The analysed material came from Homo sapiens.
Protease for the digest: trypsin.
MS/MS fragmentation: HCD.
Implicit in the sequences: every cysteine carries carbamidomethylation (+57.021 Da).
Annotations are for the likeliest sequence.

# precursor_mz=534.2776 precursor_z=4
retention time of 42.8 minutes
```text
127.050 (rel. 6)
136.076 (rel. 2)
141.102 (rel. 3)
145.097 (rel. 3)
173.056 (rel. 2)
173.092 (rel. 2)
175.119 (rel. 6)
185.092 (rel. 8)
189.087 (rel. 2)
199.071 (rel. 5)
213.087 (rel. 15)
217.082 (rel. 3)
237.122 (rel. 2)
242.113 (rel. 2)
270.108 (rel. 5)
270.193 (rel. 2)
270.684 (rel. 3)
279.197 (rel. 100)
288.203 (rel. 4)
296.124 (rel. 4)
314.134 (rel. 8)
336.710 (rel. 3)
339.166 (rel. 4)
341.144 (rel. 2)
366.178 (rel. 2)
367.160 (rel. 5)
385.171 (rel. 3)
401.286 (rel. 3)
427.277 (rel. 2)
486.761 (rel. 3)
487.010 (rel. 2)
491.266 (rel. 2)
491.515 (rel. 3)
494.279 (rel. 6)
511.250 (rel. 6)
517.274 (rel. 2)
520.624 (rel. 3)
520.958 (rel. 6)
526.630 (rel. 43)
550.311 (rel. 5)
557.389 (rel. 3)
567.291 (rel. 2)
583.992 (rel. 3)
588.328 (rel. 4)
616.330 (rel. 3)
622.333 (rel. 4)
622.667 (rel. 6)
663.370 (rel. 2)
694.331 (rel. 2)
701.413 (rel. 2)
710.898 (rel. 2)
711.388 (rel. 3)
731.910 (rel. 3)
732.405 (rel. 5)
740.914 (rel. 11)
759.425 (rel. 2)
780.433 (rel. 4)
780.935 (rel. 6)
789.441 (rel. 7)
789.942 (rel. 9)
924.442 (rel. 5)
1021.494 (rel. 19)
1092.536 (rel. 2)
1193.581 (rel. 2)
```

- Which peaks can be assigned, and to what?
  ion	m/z
y1 +R	175.119
y2 +L	288.203
y4 +LR	557.389
y4^2	279.197
y5^2 +D	336.710
y12^2	740.914
y12^3	494.279
y13^2 +P	789.441
y13^3	526.630
y14^3 +A	550.311
y15^3 +T	583.992
y16^3 +D	622.333
y17^4 +P	491.266
b2 +GD	173.056
b3 +P	270.108
y2-18	270.193
y3-17	427.277
y4-17^2	270.684
y12-18^2	731.910
y12-17^2	732.405
y13-18^2	780.433
y13-17^2	780.935
a3	242.113
int. TA-28	145.097
int. TA	173.092
int. PS	185.092
int. DT-28	189.087
int. DT-18	199.071
int. DP	213.087
int. DT	217.082
int. PDT-18	296.124
int. PDT	314.134
int. PDTA	385.171
int. PPSER	567.291
y17^4 isotope	491.515
y16^3 isotope	622.667
y13^2 isotope	789.942

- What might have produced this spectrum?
  GDPDTAPPSERPLEDLRLR - high, 99%